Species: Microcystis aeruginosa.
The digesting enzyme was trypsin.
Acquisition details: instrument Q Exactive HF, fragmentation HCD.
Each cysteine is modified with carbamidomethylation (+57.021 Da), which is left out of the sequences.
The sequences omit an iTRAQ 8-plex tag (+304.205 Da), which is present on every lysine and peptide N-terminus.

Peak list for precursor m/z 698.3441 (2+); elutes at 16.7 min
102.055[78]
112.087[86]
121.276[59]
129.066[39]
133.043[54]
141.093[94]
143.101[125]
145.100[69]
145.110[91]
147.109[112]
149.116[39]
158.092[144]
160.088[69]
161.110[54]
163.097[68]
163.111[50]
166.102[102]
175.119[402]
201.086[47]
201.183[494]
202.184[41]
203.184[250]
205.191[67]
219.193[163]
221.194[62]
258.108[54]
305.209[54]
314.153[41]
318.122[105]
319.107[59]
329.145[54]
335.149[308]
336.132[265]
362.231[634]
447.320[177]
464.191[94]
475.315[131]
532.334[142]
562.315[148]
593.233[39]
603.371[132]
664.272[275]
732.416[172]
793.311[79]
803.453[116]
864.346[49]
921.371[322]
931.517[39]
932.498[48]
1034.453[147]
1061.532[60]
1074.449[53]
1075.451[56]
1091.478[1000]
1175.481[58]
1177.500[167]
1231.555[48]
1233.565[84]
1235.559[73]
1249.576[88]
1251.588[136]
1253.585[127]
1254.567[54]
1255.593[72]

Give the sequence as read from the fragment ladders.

The 2+ precursor ion, m/z 698.3441, has neutral mass 1394.674 Da.

y ladder (C-terminus first), start = water + proton (19.018):
y1 175.119: +156.101 = R
y2 335.149: +160.030 = C(+57.02)
y3 464.191: +129.042 = E
y4 593.233: +129.042 = maybe E
y5 664.272: +71.039 = A
y6 793.311: +129.039 = E
y7 864.346: +71.035 = A
y8 921.371: +57.025 = G
y9 1034.453: +113.082 = L/I
Going from the last y ion to the whole peptide (MH+): 361.23 = G with the terminal +304.21

b series, N-terminal end first, starting from the mass of a proton (1.007):
b1 362.231: +361.224 = G with the terminal +304.21
b2 475.315: +113.084 = L/I
b3 532.334: +57.019 = G
b4 603.371: +71.037 = A
b5 732.416: +129.045 = E
b6 803.453: +71.037 = A
b7 932.498: +129.045 = maybe E
b8 1061.532: +129.034 = E
Last b -> MH+ - H2O (whole peptide): 316.14 = perhaps C(+57.02) + R (order unknown)

From these steps alone: GLGAEA(129.045 Da)ECR. L is written for L/I.

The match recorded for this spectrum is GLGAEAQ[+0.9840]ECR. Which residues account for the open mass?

129.045 Da is Q[+0.9840], whose residues add up to 129.043.
Total: 1394.677 Da calculated, 1394.674 Da from the precursor.

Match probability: 99%
Fragment annotation: b1 = 362.231 | y1 = 175.119 | y8 = 921.371 | y2 = 335.149 | y5 = 664.272 | a2 = 447.320 | b5 = 732.416 | y9 = 1034.453 | y1-NH3 = 158.092 | b3 = 532.334 | b4 = 603.371 | b2 = 475.315 | b6 = 803.453 | y2-NH3 = 318.122 | y3 = 464.191 | imm R-NH3 = 112.087 | y6 = 793.311 | imm E = 102.055 | b8 = 1061.532 | internal GAEA = 329.145 | imm C(cam) = 133.043 | cleaved tag = 305.209 | internal GAE = 258.108 | y7 = 864.346 | b7 = 932.498 | internal AE = 201.086 | internal GA = 129.066 | y4 = 593.233